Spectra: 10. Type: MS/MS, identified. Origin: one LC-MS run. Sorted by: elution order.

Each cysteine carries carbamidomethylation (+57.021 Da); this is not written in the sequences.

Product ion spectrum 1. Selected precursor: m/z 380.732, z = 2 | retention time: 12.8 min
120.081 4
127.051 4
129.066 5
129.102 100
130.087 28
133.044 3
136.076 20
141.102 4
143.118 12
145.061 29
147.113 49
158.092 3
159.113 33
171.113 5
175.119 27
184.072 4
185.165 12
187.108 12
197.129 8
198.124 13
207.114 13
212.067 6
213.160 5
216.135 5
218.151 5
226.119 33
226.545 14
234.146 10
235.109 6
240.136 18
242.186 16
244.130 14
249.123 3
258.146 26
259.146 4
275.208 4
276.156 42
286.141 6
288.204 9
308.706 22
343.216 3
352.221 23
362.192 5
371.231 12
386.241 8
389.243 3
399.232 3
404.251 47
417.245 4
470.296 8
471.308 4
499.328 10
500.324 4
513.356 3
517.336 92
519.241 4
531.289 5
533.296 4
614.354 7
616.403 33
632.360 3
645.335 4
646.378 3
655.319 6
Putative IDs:
  GSVIKEK, firm, 99%
Calculated monoisotopic mass: 759.4491 Da
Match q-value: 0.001
Residues the ladder does not order: none
Peak identities:
  127.051 b2-H2O
  129.102 y1-H2O
  130.087 y1-NH3
  145.061 b2
  147.113 y1
  159.113 internal SV-CO
  185.165 internal VI-CO
  187.108 internal SV
  213.160 internal VI
  216.135 a3
  226.119 b3-H2O
  242.186 internal IK
  244.130 b3
  258.146 y2-H2O
  276.156 y2
  308.706 y5(2+)
  343.216 y6-H2O(2+)
  352.221 y6(2+)
  371.231 internal IKE
  386.241 y3-H2O
  404.251 y3
  470.296 internal VIKE
  499.328 y4-H2O
  517.336 y4
  614.354 b6
  616.403 y5

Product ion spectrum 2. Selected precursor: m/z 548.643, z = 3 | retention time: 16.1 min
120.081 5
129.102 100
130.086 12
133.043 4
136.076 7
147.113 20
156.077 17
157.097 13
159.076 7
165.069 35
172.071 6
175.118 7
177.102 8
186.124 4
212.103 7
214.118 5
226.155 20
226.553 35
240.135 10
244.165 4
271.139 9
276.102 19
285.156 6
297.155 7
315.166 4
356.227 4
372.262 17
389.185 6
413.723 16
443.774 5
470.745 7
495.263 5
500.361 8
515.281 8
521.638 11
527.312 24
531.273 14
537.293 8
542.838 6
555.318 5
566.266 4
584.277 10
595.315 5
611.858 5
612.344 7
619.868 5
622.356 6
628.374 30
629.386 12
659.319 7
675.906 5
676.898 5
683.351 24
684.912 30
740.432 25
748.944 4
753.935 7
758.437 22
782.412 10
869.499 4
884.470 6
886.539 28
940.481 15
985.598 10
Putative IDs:
  M(ox)QLGNVVKEEKPKK, firm, 99%
Calculated monoisotopic mass: 1642.9076 Da
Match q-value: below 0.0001
Residues the ladder does not order: G4-N5, P12-K13
Peak identities:
  129.102 y1-H2O
  130.086 y1-NH3
  147.113 y1
  212.103 b2-CH4SO
  271.139 internal GNV
  276.102 b2
  285.156 internal LGN
  372.262 y3
  389.185 b3
  443.774 y7(2+)
  500.361 y4
  515.281 internal KEEK
  527.312 precursor-CH4SO(3+)
  542.838 y9(2+)
  619.868 y11-NH3(2+)
  628.374 y11(2+)
  659.319 b6
  675.906 y12-H2O(2+)
  684.912 y12(2+)
  740.432 y6-H2O
  748.944 y13(2+)
  758.437 y6
  869.499 y7-NH3
  886.539 y7
  985.598 y8

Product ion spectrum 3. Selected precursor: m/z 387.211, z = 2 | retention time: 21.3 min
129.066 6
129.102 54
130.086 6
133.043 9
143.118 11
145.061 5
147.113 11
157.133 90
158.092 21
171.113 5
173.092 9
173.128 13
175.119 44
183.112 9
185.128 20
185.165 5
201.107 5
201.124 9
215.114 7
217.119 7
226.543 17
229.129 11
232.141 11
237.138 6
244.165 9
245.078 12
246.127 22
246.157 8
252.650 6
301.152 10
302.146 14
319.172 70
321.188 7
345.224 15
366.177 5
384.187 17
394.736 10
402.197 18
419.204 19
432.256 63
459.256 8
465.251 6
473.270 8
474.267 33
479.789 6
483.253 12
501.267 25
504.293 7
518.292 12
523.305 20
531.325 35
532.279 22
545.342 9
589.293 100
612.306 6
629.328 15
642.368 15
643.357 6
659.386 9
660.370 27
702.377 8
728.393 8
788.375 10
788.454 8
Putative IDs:
  ALDEVAR, firm, 99%
Calculated monoisotopic mass: 772.4079 Da
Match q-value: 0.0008
Residues the ladder does not order: none
Peak identities:
  157.133 a2
  158.092 y1-NH3
  175.119 y1
  185.128 b2
  229.129 y2-NH3
  246.157 y2
  345.224 y3
  474.267 y4
  589.293 y5
  702.377 y6

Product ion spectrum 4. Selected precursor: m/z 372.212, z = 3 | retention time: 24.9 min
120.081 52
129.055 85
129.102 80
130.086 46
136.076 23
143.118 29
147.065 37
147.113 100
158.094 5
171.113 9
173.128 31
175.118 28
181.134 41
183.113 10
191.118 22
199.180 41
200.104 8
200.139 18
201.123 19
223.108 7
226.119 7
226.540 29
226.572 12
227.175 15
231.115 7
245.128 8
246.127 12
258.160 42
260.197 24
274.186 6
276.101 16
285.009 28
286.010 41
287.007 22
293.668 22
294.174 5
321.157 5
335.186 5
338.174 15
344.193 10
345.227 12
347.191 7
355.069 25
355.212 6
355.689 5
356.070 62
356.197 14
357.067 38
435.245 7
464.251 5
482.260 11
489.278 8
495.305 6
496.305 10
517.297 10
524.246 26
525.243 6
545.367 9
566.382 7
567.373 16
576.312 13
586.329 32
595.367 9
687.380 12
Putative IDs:
  GGISLTPEGKR, good, 90%
Calculated monoisotopic mass: 1113.6142 Da
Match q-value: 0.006
Residues the ladder does not order: G1-L5, E8-K10
Peak identities:
  158.094 y1-NH3
  175.118 y1
  200.139 a3
  293.668 y5(2+)
  335.186 y6-H2O(2+)
  344.193 y6(2+)
  435.245 y8-H2O(2+)
  489.278 y4
  586.329 y5
  687.380 y6

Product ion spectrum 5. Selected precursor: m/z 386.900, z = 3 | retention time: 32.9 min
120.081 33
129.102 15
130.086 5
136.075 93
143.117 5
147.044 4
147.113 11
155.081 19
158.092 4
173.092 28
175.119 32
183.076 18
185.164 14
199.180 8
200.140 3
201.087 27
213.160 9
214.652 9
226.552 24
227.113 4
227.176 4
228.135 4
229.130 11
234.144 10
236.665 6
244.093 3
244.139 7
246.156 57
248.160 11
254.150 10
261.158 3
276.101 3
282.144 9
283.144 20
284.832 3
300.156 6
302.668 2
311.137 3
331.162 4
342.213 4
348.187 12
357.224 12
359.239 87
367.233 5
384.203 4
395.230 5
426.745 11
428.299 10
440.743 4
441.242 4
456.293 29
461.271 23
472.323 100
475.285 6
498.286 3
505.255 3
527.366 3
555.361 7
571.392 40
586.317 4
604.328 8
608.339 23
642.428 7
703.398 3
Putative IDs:
  SRLVVENLTK, good, 90%
Calculated monoisotopic mass: 1157.6768 Da
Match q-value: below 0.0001
Residues the ladder does not order: S1-R2, N7-L8
Peak identities:
  129.102 y1-H2O
  130.086 y1-NH3
  147.113 y1
  227.113 b2-NH3
  244.139 b2
  248.160 y2
  302.668 y5(2+)
  357.224 b3
  428.299 a4
  456.293 b4
  475.285 y4
  527.366 a5
  555.361 b5
  586.317 y5-H2O
  604.328 y5
  703.398 y6
Likely co-fragmented peptide: EAVLIAR, 2+, precursor 386.24. Ions: y1 175.119, b2 201.087, y2 246.156, b3 300.156, y3 359.239, y4 472.323, y5 571.392, y6 642.428

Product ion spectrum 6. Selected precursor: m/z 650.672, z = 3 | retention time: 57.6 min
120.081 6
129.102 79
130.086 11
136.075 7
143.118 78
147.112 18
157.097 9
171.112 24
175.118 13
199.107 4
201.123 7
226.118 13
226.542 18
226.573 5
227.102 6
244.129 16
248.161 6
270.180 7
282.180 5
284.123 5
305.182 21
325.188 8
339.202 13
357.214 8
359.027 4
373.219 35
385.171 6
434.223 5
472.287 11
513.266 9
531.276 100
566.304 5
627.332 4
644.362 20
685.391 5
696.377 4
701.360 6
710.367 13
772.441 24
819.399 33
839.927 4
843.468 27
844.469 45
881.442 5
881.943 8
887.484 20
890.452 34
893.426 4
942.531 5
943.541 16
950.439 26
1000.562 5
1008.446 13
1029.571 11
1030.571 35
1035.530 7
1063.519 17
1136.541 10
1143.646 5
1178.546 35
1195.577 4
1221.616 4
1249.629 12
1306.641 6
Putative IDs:
  AVTFREDMLDKIPEGTK, firm, 99%
Calculated monoisotopic mass: 1948.9928 Da
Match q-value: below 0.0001
Residues the ladder does not order: A1-V2, F4-D7
Peak identities:
  120.081 Imm-F
  129.102 y1-H2O
  130.086 y1-NH3
  143.118 a2
  147.112 y1
  171.112 b2
  199.107 internal PE-CO
  201.123 internal VT
  227.102 internal PE
  244.129 internal DK
  248.161 y2
  284.123 internal PEG
  305.182 y3
  385.171 internal PEGT
  434.223 y4
  513.266 y5-H2O
  531.276 y5
  566.304 y10(2+)
  627.332 y6-NH3
  644.362 y6
  701.360 b12-H2O(2+)
  710.367 b12(2+)
  819.399 b7
  839.927 y14(2+)
  881.442 y15-H2O(2+)
  881.943 y15-NH3(2+)
  887.484 y8
  890.452 y15(2+)
  950.439 b8
  1000.562 y9
  1035.530 a9
  1063.519 b9
  1178.546 b10
  1306.641 b11
Likely co-fragmented peptide: GVISVASNVVPTR, 2+, precursor 649.87. Ions: b2 157.097, y1 175.118, b3 270.180, b4 357.214, y3 373.219, y4 472.287, y8 843.468, y9 942.531, y10 1029.571

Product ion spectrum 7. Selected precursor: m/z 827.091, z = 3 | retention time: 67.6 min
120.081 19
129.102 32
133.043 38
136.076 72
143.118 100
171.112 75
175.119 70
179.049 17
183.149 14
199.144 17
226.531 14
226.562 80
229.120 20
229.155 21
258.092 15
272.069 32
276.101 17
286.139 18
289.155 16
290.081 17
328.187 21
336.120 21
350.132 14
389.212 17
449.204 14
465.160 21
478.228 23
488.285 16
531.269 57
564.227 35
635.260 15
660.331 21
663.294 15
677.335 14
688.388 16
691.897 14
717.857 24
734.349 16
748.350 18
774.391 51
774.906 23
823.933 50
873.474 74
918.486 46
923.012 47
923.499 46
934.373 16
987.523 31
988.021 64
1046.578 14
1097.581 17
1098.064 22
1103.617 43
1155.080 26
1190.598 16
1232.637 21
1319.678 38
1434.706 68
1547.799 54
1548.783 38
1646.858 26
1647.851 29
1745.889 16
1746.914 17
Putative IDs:
  VADGYEVVVIDSEGKTETVVVDR, firm, 99%
Calculated monoisotopic mass: 2478.2490 Da
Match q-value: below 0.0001
Residues the ladder does not order: G4-Y5, T16-E17, T18-V19, V21-D22
Peak identities:
  136.076 Imm-Y
  143.118 a2
  171.112 b2
  175.119 y1
  199.144 internal VV
  229.120 internal EV
  286.139 b3
  328.187 internal EVV
  336.120 internal DGY
  350.132 internal GYE
  389.212 y3
  449.204 internal GYEV
  465.160 internal DGYE
  488.285 y4
  635.260 b6
  660.331 y12(2+)
  688.388 y6
  717.857 y13(2+)
  734.349 b7
  774.391 y14(2+)
  823.933 y15(2+)
  873.474 y16(2+)
  918.486 y8
  923.012 y17(2+)
  987.523 y18(2+)
  988.021 y18(2+)+i
  1046.578 y9
  1097.581 y20(2+)
  1103.617 y10
  1155.080 y21(2+)
  1190.598 y22(2+)
  1232.637 y11
  1319.678 y12
  1434.706 y13
  1547.799 y14
  1646.858 y15
  1647.851 y15+i

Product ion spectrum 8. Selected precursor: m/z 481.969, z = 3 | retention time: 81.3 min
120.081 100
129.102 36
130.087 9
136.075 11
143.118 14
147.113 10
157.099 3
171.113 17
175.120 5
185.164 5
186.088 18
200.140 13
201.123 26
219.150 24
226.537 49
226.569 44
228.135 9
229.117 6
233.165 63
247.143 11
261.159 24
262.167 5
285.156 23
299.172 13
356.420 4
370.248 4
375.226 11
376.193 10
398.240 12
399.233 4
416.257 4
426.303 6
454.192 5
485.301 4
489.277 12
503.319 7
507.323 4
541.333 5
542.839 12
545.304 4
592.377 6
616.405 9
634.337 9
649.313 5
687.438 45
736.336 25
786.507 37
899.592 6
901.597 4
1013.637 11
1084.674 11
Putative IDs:
  LFVANLVALKLDK, firm, 99%
Calculated monoisotopic mass: 1442.8861 Da
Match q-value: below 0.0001
Residues the ladder does not order: L1-F2, L11-D12
Peak identities:
  120.081 Imm-F
  129.102 y1-H2O
  130.087 y1-NH3
  143.118 internal VA-CO
  147.113 y1
  171.113 internal VA
  186.088 internal AN
  200.140 internal NL-CO
  201.123 internal LD-CO
  219.150 internal FV-CO
  228.135 internal NL
  229.117 internal LD
  233.165 a2
  247.143 internal FV
  261.159 b2
  285.156 internal VAN
  299.172 internal ANL
  375.226 y3
  398.240 internal VANL
  485.301 y4-H2O
  503.319 y4
  507.323 y9(2+)
  542.839 y10(2+)
  545.304 b5
  592.377 y11(2+)
  616.405 y5
  687.438 y6
  786.507 y7
  899.592 y8
  1013.637 y9
  1084.674 y10

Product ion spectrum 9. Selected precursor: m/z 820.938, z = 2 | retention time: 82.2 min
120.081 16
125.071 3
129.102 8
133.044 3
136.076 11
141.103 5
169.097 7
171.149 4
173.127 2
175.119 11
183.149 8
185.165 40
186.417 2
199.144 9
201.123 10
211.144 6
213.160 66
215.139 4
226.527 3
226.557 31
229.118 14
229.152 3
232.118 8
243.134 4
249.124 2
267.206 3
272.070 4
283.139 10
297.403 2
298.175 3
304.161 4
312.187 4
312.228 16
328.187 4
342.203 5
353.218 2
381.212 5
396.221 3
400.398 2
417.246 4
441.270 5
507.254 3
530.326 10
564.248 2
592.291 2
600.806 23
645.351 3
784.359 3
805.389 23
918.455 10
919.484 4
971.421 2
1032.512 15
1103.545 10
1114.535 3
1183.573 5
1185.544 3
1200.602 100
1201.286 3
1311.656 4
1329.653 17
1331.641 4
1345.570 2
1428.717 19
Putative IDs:
  IVVEPANICDIIER, firm, 99%
Calculated monoisotopic mass: 1639.8603 Da
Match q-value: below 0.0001
Residues the ladder does not order: I1-V2, N7-I8
Peak identities:
  133.044 Imm-C(cam)
  141.103 internal PA-CO
  169.097 internal PA
  171.149 internal VV-CO
  175.119 y1
  185.165 a2
  199.144 internal VV
  201.123 internal VE-CO
  213.160 b2
  215.139 internal IE-CO
  229.118 internal VE
  243.134 internal IE
  283.139 internal PAN
  304.161 y2
  312.228 b3
  328.187 internal VVE
  342.203 internal DII
  396.221 internal PANI
  417.246 y3
  441.270 b4
  530.326 y4
  592.291 y10-NH3(2+)
  600.806 y10(2+)
  645.351 y5
  805.389 y6
  1032.512 y8
  1103.545 y9
  1183.573 y10-NH3
  1200.602 y10
  1329.653 y11
  1428.717 y12

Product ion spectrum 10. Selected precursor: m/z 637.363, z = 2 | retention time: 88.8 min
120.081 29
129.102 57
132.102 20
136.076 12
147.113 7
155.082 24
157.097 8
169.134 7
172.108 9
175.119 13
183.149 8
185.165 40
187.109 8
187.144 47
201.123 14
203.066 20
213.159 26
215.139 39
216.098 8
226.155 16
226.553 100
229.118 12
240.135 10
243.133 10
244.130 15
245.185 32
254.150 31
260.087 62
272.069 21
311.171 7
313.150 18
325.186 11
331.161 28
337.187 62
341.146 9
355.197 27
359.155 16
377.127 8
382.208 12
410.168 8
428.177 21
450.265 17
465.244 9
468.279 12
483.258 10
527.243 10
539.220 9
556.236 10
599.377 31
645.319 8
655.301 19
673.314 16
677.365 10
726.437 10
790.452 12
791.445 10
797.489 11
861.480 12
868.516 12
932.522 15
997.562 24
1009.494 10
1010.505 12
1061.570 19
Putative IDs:
  VLEAALEM(ox)ILR, good, 90%
Calculated monoisotopic mass: 1272.7112 Da
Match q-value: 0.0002
Residues the ladder does not order: V1-L2, E7-L10
Peak identities:
  175.119 y1
  185.165 a2
  213.159 b2
  677.365 y5
  790.452 y6
  797.489 y7-CH4SO
  861.480 y7
  932.522 y8
  997.562 y9-CH4SO
  1061.570 y9

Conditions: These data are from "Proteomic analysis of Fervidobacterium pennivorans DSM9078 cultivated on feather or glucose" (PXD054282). The sample comes from Fervidobacterium pennivorans DSM 9078. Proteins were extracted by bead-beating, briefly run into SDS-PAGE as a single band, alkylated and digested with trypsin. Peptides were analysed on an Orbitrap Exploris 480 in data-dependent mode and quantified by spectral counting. Sample details: strain: DSM 9078; genome: CP003260. Digestion was done with trypsin. The experiment used Orbitrap Exploris 480 as its mass spectrometer.